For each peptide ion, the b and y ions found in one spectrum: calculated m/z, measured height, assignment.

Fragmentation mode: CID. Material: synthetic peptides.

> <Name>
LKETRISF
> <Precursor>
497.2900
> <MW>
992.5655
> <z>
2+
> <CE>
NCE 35
Peak m/z,Height,label
166.086,6,y1
242.186,16,b2
253.118,5,y2
366.202,2,y3
371.229,11,b3
414.751,20,b7^2+
440.748,35,y7^2+
472.277,1,b4
522.303,2,y4
623.351,21,y5
628.378,5,b5
741.462,8,b6
752.394,100,y6
828.494,6,b7
880.489,5,y7
$$$$

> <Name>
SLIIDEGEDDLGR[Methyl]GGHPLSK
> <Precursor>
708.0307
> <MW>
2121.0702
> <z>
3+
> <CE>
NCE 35
Peak m/z,Height,label
201.123,1,b2
314.207,11,b3
427.292,3,b4
444.282,2,y4
461.764,2,y9^2+
518.307,3,y10^2+
542.318,2,b5
575.820,4,y11^2+
633.333,4,y12^2+
671.361,4,b6
695.383,9,y7
697.855,3,y13^2+
726.365,23,y14^2+
728.383,1,b7
742.865,3,b14^2+
790.887,18,y15^2+
839.905,5,b16^2+
848.400,76,y16^2+
857.425,1,b8
904.942,100,y17^2+
944.974,1,b18^2+
961.484,57,y18^2+
$$$$

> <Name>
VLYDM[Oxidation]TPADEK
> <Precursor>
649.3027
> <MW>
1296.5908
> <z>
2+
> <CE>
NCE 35
Peak m/z,Height,label
213.160,9,b2
276.155,10,y2
376.223,3,b3
391.182,5,y3
404.181,1,y7^2+
462.219,2,y4
491.250,6,b4
543.226,100,y9^2+
559.272,30,y5
599.768,19,y10^2+
638.285,4,b5
660.320,13,y6
739.333,9,b6
807.355,19,y7
907.423,4,b8
922.382,33,y8
1022.450,15,b9
1085.446,64,y9
1151.493,5,b10
1198.530,1,y10
$$$$

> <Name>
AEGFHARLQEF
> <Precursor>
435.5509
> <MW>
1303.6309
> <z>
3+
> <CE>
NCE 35
Peak m/z,Height,label
166.086,8,y1
201.087,9,b2
295.129,2,y2
405.177,1,b4
450.738,2,y7^2+
505.762,5,b9^2+
552.783,100,y9^2+
570.283,28,b10^2+
617.304,9,y10^2+
$$$$

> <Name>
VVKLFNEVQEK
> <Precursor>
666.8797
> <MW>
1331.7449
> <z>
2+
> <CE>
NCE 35
Peak m/z,Height,label
199.144,3,b2
276.155,8,y2
294.199,1,b5^2+
316.666,1,y5^2+
327.239,13,b3
351.221,1,b6^2+
373.688,2,y6^2+
404.214,10,y3
415.742,4,b7^2+
440.323,27,b4
447.222,3,y7^2+
465.276,2,b8^2+
503.282,28,y4
529.306,2,b9^2+
567.811,2,y9^2+
587.392,26,b5
593.827,7,b10^2+
617.346,7,y10^2+
632.325,23,y5
701.434,5,b6
746.368,50,y6
830.477,16,b7
893.436,92,y7
929.545,18,b8
1006.520,100,y8
1057.604,22,b9
1186.647,22,b10
$$$$

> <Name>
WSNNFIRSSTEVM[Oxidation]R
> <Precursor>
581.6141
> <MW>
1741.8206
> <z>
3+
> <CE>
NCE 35
Peak m/z,Height,label
274.119,7,b2
322.154,4,y2
326.160,5,y5^2+
369.676,3,y6^2+
388.162,1,b3
421.223,14,y3
459.733,5,b7^2+
491.243,40,y8^2+
502.204,4,b4
503.249,3,b8^2+
546.765,8,b9^2+
547.785,52,y9^2+
550.265,19,y4
621.319,25,y10^2+
649.273,3,b5
651.313,30,y5
661.810,4,b11^2+
678.340,25,y11^2+
735.362,100,y12^2+
738.345,5,y6
762.357,4,b6
778.878,86,y13^2+
784.862,10,b13^2+
825.377,10,y7
$$$$

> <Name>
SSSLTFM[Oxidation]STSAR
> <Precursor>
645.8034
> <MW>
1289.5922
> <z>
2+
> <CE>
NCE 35
Peak m/z,Height,label
246.156,7,y2
262.103,3,b3
333.188,22,y3
334.655,3,y6^2+
375.187,6,b4
408.189,3,y7^2+
434.236,15,y4
458.713,24,y8^2+
476.235,15,b5
515.255,12,y9^2+
521.268,42,y5
558.771,46,y10^2+
602.287,4,y11^2+
623.304,8,b6
668.303,43,y6
770.339,9,b7
815.372,92,y7
857.371,4,b8
916.419,100,y8
958.419,6,b9
1029.503,10,y9
1045.451,4,b10
1116.488,9,b11
$$$$

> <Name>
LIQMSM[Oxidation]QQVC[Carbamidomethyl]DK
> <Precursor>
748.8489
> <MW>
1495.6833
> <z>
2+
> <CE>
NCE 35
Peak m/z,Height,label
227.175,5,b2
262.140,9,y2
355.234,24,b3
389.182,2,y6^2+
422.170,60,y3
462.699,1,y7^2+
486.274,12,b4
506.215,4,y8^2+
521.239,40,y4
571.736,3,y9^2+
573.307,7,b5
635.765,100,y10^2+
649.297,21,y5
692.307,19,y11^2+
720.342,18,b6
777.356,19,y6
848.400,14,b7
924.391,18,y7
976.459,25,b8
1011.423,66,y8
1075.527,55,b9
1142.464,54,y9
1235.558,15,b10
1270.522,14,y10
1350.585,10,b11
$$$$